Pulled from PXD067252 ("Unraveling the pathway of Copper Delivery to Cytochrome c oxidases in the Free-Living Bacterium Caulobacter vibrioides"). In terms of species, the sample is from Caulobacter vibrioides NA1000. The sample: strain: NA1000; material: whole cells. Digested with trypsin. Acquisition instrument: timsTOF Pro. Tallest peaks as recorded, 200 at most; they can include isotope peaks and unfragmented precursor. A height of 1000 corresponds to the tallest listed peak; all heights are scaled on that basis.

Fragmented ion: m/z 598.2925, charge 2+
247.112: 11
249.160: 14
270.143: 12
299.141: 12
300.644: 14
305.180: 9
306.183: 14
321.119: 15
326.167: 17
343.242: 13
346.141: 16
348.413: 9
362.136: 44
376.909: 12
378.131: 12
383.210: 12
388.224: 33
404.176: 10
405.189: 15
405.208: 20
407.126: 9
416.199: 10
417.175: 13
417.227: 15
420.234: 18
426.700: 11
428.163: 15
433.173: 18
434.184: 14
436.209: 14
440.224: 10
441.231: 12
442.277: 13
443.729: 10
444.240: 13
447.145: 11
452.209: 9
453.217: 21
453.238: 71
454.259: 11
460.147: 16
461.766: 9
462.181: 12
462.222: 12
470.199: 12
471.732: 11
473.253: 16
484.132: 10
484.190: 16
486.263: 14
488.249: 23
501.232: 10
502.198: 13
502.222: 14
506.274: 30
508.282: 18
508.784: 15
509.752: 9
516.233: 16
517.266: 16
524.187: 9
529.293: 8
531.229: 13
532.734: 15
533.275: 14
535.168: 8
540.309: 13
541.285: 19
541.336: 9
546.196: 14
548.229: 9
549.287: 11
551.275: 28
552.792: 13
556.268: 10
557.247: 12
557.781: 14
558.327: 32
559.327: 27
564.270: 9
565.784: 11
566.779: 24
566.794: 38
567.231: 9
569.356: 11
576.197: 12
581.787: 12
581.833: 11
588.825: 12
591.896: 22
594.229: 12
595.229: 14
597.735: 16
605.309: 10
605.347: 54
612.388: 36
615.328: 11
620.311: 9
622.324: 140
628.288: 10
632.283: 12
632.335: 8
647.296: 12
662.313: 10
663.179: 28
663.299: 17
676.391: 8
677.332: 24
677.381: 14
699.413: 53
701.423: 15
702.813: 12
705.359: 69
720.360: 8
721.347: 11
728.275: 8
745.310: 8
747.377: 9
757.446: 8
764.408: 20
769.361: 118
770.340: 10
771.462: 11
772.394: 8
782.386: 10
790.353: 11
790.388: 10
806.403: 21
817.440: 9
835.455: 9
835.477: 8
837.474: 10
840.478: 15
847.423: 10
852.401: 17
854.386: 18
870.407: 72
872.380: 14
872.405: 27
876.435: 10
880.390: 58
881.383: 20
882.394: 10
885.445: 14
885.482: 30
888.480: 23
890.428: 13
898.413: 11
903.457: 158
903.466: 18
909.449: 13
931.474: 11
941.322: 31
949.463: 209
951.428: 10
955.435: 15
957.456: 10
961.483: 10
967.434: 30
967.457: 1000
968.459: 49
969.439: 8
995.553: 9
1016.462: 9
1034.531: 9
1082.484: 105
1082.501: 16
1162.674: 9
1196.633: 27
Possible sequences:
- LDPTM(ox)AVM(ox)TGK	98%
Molecular formula: C49H86N12O18S2
Bonds covered: 6 of 10
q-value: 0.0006
Protein: Nonspecific lipid-transfer protein (CCNA_02337, A0A0H3CBU0)
Order taken from the database: A6-M8, T9-K11
Peak assignments: 247.112 [internal VM(ox)] | 305.180 [y3] | 326.167 [b3] | 346.141 [internal PTM(ox)] | 426.700 [y8-18(2+)] | 532.734 [y10-18(2+)] | 533.275 [y5-18] | 558.327 [y6-64] | 622.324 [y6] | 705.359 [y7-64] | 769.361 [y7] | 806.403 [y8-64] | 852.401 [y8-18] | 870.407 [y8] | 903.457 [y9-64] | 967.457 [y9] | 968.459 [y9 13C] | 1082.484 [y10]